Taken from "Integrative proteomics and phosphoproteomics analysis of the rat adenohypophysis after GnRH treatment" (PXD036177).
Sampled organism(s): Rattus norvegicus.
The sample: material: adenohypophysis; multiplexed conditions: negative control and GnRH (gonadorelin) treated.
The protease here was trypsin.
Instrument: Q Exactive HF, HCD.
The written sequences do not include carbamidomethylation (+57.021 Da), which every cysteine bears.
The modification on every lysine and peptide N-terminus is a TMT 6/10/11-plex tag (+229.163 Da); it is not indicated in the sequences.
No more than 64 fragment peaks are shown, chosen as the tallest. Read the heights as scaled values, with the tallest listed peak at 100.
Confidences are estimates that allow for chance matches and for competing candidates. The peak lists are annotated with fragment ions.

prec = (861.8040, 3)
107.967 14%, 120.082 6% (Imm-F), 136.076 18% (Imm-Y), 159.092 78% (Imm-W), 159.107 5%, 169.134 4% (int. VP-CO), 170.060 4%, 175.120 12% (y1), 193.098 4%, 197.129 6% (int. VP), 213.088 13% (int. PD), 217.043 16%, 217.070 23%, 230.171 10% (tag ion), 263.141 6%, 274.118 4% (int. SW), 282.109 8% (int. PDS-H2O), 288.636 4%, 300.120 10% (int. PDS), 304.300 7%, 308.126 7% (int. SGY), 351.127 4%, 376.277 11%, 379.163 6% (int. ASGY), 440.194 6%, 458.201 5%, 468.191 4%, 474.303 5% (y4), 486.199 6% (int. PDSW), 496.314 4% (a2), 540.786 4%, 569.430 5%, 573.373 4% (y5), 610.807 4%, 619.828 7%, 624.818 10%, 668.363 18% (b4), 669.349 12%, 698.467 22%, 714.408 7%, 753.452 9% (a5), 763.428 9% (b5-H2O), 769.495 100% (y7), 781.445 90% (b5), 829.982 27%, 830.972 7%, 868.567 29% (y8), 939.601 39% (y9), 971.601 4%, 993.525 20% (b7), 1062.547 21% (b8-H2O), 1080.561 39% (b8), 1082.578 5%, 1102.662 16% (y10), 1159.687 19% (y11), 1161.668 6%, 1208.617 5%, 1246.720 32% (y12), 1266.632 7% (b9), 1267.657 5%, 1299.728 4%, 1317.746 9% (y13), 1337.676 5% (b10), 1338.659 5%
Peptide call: FFGSLPDSWASGYAVPVVTVVR
Assignment confidence: 99%
Mods: only the fixed ones | Precursor error: +6.4 ppm | Intensity explained: 72% | Bond coverage: 14 of 21 | Source protein: Protein HTATIP2 (Htatip2, B0BNF8) | Position in protein: 187-208 | Species: Rattus norvegicus | Precursor neutral mass: 2582.390 Da